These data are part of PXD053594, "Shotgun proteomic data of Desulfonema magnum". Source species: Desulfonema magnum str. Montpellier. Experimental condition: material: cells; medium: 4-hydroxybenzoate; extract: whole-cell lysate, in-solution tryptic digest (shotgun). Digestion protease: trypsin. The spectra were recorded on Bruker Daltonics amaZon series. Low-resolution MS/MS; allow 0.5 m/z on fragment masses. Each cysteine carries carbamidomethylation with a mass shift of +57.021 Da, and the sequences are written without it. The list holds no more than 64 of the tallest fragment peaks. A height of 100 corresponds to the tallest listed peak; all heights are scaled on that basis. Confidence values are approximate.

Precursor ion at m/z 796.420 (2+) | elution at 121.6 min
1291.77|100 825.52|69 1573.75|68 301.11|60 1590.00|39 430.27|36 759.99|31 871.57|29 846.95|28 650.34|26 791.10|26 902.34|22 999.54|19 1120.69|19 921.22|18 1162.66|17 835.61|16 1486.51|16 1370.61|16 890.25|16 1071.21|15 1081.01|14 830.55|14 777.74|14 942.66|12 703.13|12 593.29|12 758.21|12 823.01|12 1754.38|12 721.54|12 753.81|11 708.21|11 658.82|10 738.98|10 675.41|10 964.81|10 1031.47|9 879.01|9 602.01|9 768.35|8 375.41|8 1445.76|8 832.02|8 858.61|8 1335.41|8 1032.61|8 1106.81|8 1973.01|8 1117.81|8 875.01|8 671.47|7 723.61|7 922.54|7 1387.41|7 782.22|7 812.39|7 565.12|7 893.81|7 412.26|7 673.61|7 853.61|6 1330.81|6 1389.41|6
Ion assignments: 301.11: y3, 430.27: y4, 593.29: y5, 650.34: y6, 721.54: y7, 921.22: y9, 671.47: b6, 871.57: b8, 942.66: b9, 999.54: b10, 1162.66: b11, 1291.77: b12, 1445.76: b14, 412.26: y4-H2O, 782.22: b7-H2O, 853.61: b8-H2O, 1370.61: b13-H2O
Peptide call: LIMEAIEAAGYEPGK
ID confidence: confident
Not ruled out: nothing close
Mods: none; Molecular formula: C71H114N16O23S; Cleavages seen: 7 of 14; Measured neutral mass: 1590.825 Da; Order not shown by the fragments: L1-I6, E7-A8, P13-G14